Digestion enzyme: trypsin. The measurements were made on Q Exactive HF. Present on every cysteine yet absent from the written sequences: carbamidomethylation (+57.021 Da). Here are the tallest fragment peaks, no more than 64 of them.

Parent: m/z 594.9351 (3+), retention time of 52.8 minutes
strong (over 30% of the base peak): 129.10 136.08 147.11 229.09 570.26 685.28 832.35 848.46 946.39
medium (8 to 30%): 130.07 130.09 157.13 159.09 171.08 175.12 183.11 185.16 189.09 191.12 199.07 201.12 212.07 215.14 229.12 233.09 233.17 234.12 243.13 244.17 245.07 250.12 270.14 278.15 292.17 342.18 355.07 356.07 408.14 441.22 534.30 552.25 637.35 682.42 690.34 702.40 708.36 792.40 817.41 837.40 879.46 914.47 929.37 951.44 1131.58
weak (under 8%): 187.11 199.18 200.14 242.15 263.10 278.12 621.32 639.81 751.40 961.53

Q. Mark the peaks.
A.
147.11 y1 +K
278.15 y2 +M
441.22 y3 +Y
570.26 y4 +E
685.28 y5 +D
832.35 y6 +F
946.39 y7 +N
292.17 b2 +YK
534.30 b4 +LE
621.32 b5 +S
708.36 b6 +S
837.40 b7 +E
951.44 b8 +N
129.10 y1-H2O
130.09 y1-NH3
552.25 y4-H2O
929.37 y7-NH3
690.34 b6-H2O
215.14 internal-LE-CO
243.13 internal-LE
263.10 internal-FD
408.14 internal-DEY
136.08 Y immonium

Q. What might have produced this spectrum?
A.
#1 YKLESSENFDEYMK - very strong

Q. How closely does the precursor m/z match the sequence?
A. The error is +0.9 ppm relative to the theoretical m/z of 594.9345.